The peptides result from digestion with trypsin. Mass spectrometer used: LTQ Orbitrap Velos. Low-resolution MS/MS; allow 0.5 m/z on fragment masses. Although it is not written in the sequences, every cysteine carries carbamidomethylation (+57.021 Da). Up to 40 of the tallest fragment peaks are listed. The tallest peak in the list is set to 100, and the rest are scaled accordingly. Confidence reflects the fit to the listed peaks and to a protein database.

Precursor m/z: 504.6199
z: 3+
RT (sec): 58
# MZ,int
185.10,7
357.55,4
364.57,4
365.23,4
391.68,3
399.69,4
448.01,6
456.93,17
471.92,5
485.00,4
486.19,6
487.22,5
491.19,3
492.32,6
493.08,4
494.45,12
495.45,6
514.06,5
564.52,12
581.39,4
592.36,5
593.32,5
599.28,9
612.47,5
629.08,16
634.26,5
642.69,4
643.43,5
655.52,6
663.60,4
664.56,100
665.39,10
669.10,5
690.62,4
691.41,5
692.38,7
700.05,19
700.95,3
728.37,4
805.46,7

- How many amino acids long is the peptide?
  14 amino acid residues.

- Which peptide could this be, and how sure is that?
  LAAETIDISLPGRR
Reliability: very strong

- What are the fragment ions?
  b2+ (185.10); y7++ (399.69); b5+ (486.19); y10++ (564.52); b6+ (599.28); y11++ (629.08); y12++ (664.56); y13++ (700.05)

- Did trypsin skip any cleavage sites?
  The enzyme failed to cut after R13, giving a count of 1.

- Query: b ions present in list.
  b2, b5 and b6.